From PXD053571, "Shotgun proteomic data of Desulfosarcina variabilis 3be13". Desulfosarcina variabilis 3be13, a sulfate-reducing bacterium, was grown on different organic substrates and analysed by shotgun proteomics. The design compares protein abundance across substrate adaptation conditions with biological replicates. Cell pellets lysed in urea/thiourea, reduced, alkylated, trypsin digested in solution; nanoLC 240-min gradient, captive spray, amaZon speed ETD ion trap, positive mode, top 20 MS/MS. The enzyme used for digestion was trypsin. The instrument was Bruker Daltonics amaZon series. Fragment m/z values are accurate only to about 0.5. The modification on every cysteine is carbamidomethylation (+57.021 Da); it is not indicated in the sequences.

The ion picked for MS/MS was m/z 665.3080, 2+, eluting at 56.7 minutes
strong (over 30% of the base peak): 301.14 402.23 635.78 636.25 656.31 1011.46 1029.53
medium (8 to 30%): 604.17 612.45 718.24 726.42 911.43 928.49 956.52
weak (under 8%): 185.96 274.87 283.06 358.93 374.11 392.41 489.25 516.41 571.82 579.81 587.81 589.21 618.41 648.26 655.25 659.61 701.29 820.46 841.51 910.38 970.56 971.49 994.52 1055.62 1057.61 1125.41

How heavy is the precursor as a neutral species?
Using (m/z − 1.00728) × 2, the mass is 1328.601 Da.

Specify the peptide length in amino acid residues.
Number of residues: 12.

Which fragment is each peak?
301.14 is y(3), 402.23 is y(4), 612.45 is y(6), 726.42 is y(7), 841.51 is y(8), 956.52 is y(9), 1055.62 is y(10), 374.11 is b(3), 489.25 is b(4), 604.17 is b(5), 718.24 is b(6), 928.49 is b(8), 1029.53 is b(9), 283.06 is y(3)-H2O, 701.29 is b(6)-NH3, 910.38 is b(8)-H2O, 911.43 is b(8)-NH3, 1011.46 is b(9)-H2O, 656.31 is parent-H2O^2

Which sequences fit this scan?
CNVDDNPITPGK
Confidence: confident, 99%
Close rivals: none

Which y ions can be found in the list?
y3, y4, y6, y7, y8, y9 and y10.

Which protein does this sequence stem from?
Thioredoxin (trx, A0A5K7ZK64, Desulfosarcina widdelii), residues 59 to 70.

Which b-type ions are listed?
b3, b4, b5, b6, b8 and b9.

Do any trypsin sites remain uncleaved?
Zero.